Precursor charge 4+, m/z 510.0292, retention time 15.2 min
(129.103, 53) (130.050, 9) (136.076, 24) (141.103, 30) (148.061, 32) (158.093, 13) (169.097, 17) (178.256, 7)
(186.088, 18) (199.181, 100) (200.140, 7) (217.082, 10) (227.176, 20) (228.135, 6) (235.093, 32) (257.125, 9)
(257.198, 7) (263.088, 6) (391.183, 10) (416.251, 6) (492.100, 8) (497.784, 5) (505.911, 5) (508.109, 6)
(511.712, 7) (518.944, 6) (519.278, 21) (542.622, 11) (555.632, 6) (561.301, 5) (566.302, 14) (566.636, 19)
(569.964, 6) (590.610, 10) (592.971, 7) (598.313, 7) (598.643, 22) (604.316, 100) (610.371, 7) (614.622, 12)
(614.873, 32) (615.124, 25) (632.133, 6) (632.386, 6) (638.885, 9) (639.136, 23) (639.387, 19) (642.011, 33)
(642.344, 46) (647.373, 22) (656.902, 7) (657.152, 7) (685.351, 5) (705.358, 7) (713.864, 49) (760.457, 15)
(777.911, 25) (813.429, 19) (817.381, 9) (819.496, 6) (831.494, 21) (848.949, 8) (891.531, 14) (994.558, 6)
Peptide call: LINAAKGSSNSYAIKKKDE (confident)
Modifications: none | Calculated mass: 2036.0902 Da | Share of listed intensity explained: 62% | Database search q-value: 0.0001 | From protein: Small ribosomal subunit protein uS7 (RPS5, P46782) | Protein's organism: Homo sapiens
Fragment matches: 130.05 (y1-H2O), 136.08 (immonium Y), 148.06 (y1), 158.09 (NA-CO internal), 186.09 (NA internal), 199.18 (a2), 200.14 (AK internal), 227.18 (b2), 228.14 (IN internal), 257.13 (NAA internal), 257.20 (KK internal), 263.09 (y2), 391.18 (y3), 416.25 (y7^2), 497.78 (y8^2), 518.94 (y14^3), 519.28 (y4), 542.62 (y15^3), 566.30 (y16^3), 566.64 (y16^3+i), 604.32 (y17^3), 642.01 (y18^3), 642.34 (y18^3+i), 647.37 (y5), 685.35 (y12^2), 713.86 (y13^2), 760.46 (y6), 777.91 (y14^2), 813.43 (y15^2), 831.49 (y7), 848.95 (y16^2), 994.56 (y8)

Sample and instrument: The analysed material came from Homo sapiens. HA/SBP-tagged ACAD10 affinity-purified from HepG2 lysate with anti-HA or streptavidin beads; S-Trap digestion with trypsin/LysC; nano-LC reversed-phase C18 gradient; Orbitrap Fusion Lumos DDA with HCD, Orbitrap MS1/MS2; Proteome Discoverer Sequest search. The sample: material: cell lysate affinity pull-down; extract: anti-HA pull-down. Spectra from Orbitrap Fusion Lumos, fragmentation method HCD.